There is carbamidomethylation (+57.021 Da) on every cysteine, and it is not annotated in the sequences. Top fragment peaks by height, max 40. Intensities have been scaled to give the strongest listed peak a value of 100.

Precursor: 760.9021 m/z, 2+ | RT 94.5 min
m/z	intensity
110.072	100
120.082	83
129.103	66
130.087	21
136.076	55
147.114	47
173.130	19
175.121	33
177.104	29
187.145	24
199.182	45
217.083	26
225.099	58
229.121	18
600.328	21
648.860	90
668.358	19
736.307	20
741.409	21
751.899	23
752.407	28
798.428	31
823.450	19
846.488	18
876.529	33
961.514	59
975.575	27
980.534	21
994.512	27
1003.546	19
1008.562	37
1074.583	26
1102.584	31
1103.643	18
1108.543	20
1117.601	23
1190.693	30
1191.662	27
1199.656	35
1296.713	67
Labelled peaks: 147.11 [y1 +K]; 1102.58 [y10]; 1199.66 [y11 +P]; 600.33 [y11²⁺]; 1296.71 [y12 +P]; 648.86 [y12²⁺]; 225.10 [b2 +HS]; 129.10 [y1-H2O]; 130.09 [y1-NH3]; 751.90 [parent-H2O²⁺]; 110.07 [Imm-H]; 120.08 [Imm-F]; 752.41 [parent-H2O²⁺ 13C]
Candidates, best first:
  HSPPGPPILAEMFK, probability 0.90
Intensity explained: 47%; Backbone bonds with an ion: 4 of 13; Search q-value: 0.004; Precursor neutral mass: 1519.790 Da

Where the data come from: The biological source of the sample is Homo sapiens. Recorded for this sample: material: RNA pull-down eluate; treatment: bait: biotinylated sense HILPS RNA. Proteolysis: trypsin. The mass spectrometer used was Q Exactive, with HCD as the fragmentation method.